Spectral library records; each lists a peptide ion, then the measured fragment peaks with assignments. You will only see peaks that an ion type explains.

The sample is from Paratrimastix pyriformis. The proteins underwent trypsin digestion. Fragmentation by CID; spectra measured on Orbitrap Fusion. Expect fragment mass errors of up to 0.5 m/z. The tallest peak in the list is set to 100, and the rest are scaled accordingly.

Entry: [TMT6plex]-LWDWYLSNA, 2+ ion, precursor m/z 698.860
274.20 / 11.3 y(3)-NH3
291.10 / 14.6 y(3)
387.07 / 4.9 y(4)-NH3
404.27 / 12.1 y(4)
550.17 / 6.7 y(5)-NH3
567.22 / 13.5 y(5)
644.24 / 16.0 b(3)
689.98 / 84.7 parent-H2O++
830.32 / 36.7 b(4)
993.44 / 98.3 b(5)
1106.79 / 100.0 b(6)
1193.62 / 42.7 b(7)
1194.61 / 15.7 b(7) 13C
Estimated confidence: firm

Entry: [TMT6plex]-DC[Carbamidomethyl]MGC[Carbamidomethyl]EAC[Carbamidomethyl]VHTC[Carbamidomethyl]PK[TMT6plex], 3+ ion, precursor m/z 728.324
345.29 / 7.9 b(1)
376.31 / 19.1 y(1)
427.37 / 34.3 b(5)++
436.50 / 25.3 y(5)++
473.35 / 100.0 y(2)
474.31 / 24.5 y(2) 13C
477.19 / 12.4 a(2)
527.38 / 16.1 b(7)++
566.04 / 6.2 y(7)++
592.50 / 14.6 y(8)-H2O++
601.60 / 18.5 y(8)++
615.27 / 6.1 y(3)-H2O
616.32 / 6.9 y(3)-NH3
633.36 / 50.3 y(3)
634.36 / 19.6 y(3) 13C
636.20 / 12.1 b(3)
722.58 / 89.6 parent-H2O+++
734.37 / 22.5 y(4)
735.37 / 12.6 y(4) 13C
776.11 / 53.3 b(11)++
853.36 / 21.8 b(5)
871.55 / 35.0 y(5)
920.33 / 10.3 y(13)++
982.37 / 20.8 b(6)
983.35 / 11.9 b(6) 13C
1053.48 / 17.3 b(7)
1054.67 / 13.4 b(7) 13C
1213.52 / 17.8 b(8)
1214.54 / 15.1 b(8) 13C
1312.56 / 33.6 b(9)
Estimated confidence: firm